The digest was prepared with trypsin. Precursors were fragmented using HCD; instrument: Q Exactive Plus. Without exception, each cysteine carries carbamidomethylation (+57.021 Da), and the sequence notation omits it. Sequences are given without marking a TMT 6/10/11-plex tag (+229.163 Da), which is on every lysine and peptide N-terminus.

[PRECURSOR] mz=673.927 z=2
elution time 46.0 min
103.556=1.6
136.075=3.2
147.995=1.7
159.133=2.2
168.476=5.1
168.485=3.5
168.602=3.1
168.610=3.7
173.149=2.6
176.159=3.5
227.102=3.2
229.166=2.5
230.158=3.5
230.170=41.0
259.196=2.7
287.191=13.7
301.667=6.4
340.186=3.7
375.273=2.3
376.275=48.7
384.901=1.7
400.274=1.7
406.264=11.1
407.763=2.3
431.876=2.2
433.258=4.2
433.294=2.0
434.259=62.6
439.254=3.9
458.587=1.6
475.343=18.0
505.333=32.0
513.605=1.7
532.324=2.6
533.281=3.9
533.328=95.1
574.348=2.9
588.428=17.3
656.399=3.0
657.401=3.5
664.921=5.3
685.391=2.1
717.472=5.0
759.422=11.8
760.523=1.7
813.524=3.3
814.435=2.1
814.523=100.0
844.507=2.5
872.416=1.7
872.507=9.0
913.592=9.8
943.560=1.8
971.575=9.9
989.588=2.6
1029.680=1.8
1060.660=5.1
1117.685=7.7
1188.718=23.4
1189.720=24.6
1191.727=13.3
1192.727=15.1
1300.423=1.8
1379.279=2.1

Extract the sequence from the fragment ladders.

The precursor ion at m/z 673.927 carries charge 2+, so its neutral mass is 1345.839 Da.

For the y series, read from the C-terminus and start from water plus a proton (19.018):
y1 376.275: +357.257 = K(+229.16)
y2 475.343: +99.068 = V
y3 588.428: +113.085 = L/I
y4 717.472: +129.044 = E
y5 814.523: +97.051 = P
y6 913.592: +99.069 = V
y7 1060.660: +147.068 = F
Final y -> MH+: 286.19 = G with the terminal +229.16

We read the b series from the N-terminus, starting from a proton (1.007):
b1 287.191: +286.184 = G with the terminal +229.16
b2 434.259: +147.068 = F
b3 533.328: +99.069 = V
b5 759.422: +226.094 = a gap, perhaps E + P
b6 872.507: +113.085 = L/I
b7 971.575: +99.068 = V
Last b -> MH+ - H2O (whole peptide): 357.26 = K(+229.16)

Match = GFVPELVK, mass (calc.) = 1345.838 Da. Telling L from I takes more than these masses.

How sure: near certain
Peak labels:
376.275	y1
475.343	y2
588.428	y3
717.472	y4
814.523	y5
407.763	y5++
913.592	y6
1060.660	y7
287.191	b1
434.259	b2
533.328	b3
759.422	b5
872.507	b6
971.575	b7
259.196	a1
406.264	a2
505.333	a3
844.507	a6
664.921	prec-H2O++
227.102	internal PE
340.186	internal PEL
439.254	internal VPEL
230.170	whole tag